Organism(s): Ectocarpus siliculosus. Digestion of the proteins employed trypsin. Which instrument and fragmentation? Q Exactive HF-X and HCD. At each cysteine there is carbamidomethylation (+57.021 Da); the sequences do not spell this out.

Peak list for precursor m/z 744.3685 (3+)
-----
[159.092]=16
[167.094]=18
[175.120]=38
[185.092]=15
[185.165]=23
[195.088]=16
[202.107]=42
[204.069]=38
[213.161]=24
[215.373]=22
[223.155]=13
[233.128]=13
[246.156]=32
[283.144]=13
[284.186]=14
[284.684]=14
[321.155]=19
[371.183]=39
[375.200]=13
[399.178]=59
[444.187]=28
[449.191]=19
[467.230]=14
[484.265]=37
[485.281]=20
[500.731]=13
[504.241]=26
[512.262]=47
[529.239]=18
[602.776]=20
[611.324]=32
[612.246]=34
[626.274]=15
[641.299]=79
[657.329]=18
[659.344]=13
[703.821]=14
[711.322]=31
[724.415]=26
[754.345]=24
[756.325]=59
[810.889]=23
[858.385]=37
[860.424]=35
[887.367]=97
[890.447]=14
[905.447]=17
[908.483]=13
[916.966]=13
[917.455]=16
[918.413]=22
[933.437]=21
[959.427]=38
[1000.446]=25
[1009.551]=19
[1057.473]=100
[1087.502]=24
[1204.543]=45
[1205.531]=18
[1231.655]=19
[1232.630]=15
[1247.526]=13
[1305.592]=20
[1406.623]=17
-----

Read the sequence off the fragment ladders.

Since the precursor at m/z 744.3685 has charge 3+, its neutral mass is 2230.084 Da.

Stepping through the y ions from the C-terminus, beginning from water plus a proton (19.018):
y1 175.120: +156.102 = R
y2 246.156: +71.036 = A
y3 375.200: +129.044 = E
y4 504.241: +129.041 = E
y5 641.299: +137.058 = H
y6 756.325: +115.026 = D
y7 887.367: +131.042 = M
y8 1000.446: +113.079 = L/I
y9 1057.473: +57.027 = G
y10 1204.543: +147.070 = F
y11 1305.592: +101.049 = T
y12 1406.623: +101.031 = T
Last y ion to MH+: 824.47 = a gap (residues unknown)

The b series goes from the N-terminus, and its starting value is a proton (1.007):
b? 399.178: +398.171 = a gap (residues unknown)
b? 512.262: +113.084 = L/I
b? 611.324: +99.062 = V
b? 724.415: +113.091 = L/I
b? 1231.655: +507.240 = a gap (residues unknown)

b 724.415 plus y 1406.623 differs from the neutral mass plus two protons by 101.06 = T

Putting the steps together: <398.171>LVLTTTFGLMDHEEAR. This is not a full sequence. Each L may be isoleucine.

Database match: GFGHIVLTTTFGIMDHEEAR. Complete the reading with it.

398.171: GFGH, 398.170 by calculation
The whole peptide comes to 2230.084 Da, against 2230.084 measured.

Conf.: secure
Peak labels: 167.094 = internal GH-CO; 175.120 = y1; 185.165 = internal IV-CO; 195.088 = internal GH; 213.161 = internal IV; 246.156 = y2; 321.155 = y5^2; 371.183 = a4; 375.200 = y3; 399.178 = b4; 444.187 = y7^2; 484.265 = a5; 500.731 = y8^2; 504.241 = y4; 512.262 = b5; 529.239 = y9^2; 602.776 = y10^2; 611.324 = b6; 641.299 = y5; 657.329 = y17^3; 703.821 = y12^2; 724.415 = b7; 754.345 = y13^2; 756.325 = y6; 810.889 = y14^2; 860.424 = y15^2; 887.367 = y7; 916.966 = y16^2; 1000.446 = y8; 1009.551 = b10-H2O; 1057.473 = y9; 1204.543 = y10; 1231.655 = b12; 1305.592 = y11; 1406.623 = y12